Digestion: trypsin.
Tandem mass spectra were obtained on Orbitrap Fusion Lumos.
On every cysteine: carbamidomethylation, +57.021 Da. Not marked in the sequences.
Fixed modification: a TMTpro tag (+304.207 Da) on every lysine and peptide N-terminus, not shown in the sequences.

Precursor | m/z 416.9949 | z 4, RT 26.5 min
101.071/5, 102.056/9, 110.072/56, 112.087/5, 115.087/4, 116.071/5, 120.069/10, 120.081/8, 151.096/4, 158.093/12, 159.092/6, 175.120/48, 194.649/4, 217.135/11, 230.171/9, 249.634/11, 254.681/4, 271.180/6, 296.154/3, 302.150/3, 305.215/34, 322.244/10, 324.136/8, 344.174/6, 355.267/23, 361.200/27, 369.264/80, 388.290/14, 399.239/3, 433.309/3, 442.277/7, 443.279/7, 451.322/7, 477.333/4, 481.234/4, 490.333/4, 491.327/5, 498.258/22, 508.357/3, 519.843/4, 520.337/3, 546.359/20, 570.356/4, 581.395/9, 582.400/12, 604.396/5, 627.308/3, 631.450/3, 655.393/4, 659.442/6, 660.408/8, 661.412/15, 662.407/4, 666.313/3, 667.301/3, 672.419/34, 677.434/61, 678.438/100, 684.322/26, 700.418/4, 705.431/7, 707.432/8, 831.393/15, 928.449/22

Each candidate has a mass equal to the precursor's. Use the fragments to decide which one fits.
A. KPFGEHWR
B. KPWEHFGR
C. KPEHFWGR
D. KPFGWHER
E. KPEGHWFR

A; KPFGEHWR. Matched fragment ions of the b and y series: 10 for A, 4 for B, 4 for C, 8 for D and 4 for E.

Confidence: near certain, 99%
Ions assigned:
- imm(E), 102.06
- imm(H), 110.07
- imm(R-NH3), 112.09
- imm(F), 120.08
- y(1)-NH3, 158.09
- imm(W), 159.09
- y(1), 175.12
- y(3)++, 249.63
- internal-PFG, 302.15
- tag ion, 305.22
- y(2)-NH3, 344.17
- y(2), 361.20
- b(1)++, 369.26
- y(3)-NH3, 481.23
- b(3)++, 491.33
- y(3), 498.26
- y(4), 627.31
- y(5)-H2O, 666.31
- y(5)-NH3, 667.30
- y(5), 684.32
- y(6), 831.39
- y(7), 928.45